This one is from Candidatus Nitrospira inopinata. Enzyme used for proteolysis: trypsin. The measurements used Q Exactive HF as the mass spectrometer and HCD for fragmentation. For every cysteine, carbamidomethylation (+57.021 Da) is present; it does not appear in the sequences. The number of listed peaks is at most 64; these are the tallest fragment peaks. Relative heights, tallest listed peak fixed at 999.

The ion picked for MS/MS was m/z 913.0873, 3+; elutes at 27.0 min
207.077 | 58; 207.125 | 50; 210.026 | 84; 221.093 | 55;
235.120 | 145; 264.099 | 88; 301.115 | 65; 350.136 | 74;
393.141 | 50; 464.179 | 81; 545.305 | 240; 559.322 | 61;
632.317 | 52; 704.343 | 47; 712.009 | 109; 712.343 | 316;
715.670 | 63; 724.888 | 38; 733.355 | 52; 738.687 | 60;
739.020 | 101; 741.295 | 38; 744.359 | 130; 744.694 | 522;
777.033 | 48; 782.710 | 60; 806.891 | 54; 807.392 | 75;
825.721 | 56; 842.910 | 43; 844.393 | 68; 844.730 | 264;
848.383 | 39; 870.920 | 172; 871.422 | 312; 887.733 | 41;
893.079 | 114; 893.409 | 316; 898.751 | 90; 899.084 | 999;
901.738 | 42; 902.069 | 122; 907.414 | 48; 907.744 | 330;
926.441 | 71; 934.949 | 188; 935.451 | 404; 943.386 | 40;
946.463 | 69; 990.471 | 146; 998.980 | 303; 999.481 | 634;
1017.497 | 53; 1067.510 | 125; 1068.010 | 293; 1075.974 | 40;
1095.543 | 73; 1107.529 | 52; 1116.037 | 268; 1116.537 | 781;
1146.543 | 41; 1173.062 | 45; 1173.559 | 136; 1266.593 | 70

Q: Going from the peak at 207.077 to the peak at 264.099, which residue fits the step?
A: The distance between the peaks is 57.022, which fits the residue mass of glycine (G), 57.021.

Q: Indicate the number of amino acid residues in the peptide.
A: Residue count: 24.

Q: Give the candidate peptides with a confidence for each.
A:
1. [+43.0058]-YGENPHQQGAFYREAGSQEPSVSR	probable

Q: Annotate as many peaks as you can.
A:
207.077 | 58 [b1]; 207.125 | 50 [?]; 210.026 | 84 [?]; 221.093 | 55 [?];
235.120 | 145 [?]; 264.099 | 88 [b2]; 301.115 | 65 [GEN internal]; 350.136 | 74 [?];
393.141 | 50 [b3]; 464.179 | 81 [?]; 545.305 | 240 [y5]; 559.322 | 61 [?];
632.317 | 52 [?]; 704.343 | 47 [?]; 712.009 | 109 [?]; 712.343 | 316 [?];
715.670 | 63 [?]; 724.888 | 38 [?]; 733.355 | 52 [y13^2]; 738.687 | 60 [?];
739.020 | 101 [?]; 741.295 | 38 [b6]; 744.359 | 130 [?]; 744.694 | 522 [?];
777.033 | 48 [?]; 782.710 | 60 [?]; 806.891 | 54 [y14^2]; 807.392 | 75 [y14^2 M+1];
825.721 | 56 [?]; 842.910 | 43 [?]; 844.393 | 68 [y23^3]; 844.730 | 264 [?];
848.383 | 39 [?]; 870.920 | 172 [y16^2]; 871.422 | 312 [y8-18]; 887.733 | 41 [?];
893.079 | 114 [?]; 893.409 | 316 [?]; 898.751 | 90 [?]; 899.084 | 999 [?];
901.738 | 42 [?]; 902.069 | 122 [?]; 907.414 | 48 [p-17^3]; 907.744 | 330 [?];
926.441 | 71 [y17-17^2]; 934.949 | 188 [y17^2]; 935.451 | 404 [y17^2 M+1]; 943.386 | 40 [?];
946.463 | 69 [y9]; 990.471 | 146 [y18-17^2]; 998.980 | 303 [y18^2]; 999.481 | 634 [y10-18];
1017.497 | 53 [y10]; 1067.510 | 125 [y19^2]; 1068.010 | 293 [y19^2 M+1]; 1075.974 | 40 [?];
1095.543 | 73 [?]; 1107.529 | 52 [y20-17^2]; 1116.037 | 268 [y20^2]; 1116.537 | 781 [?];
1146.543 | 41 [y11]; 1173.062 | 45 [y21^2]; 1173.559 | 136 [?]; 1266.593 | 70 [?]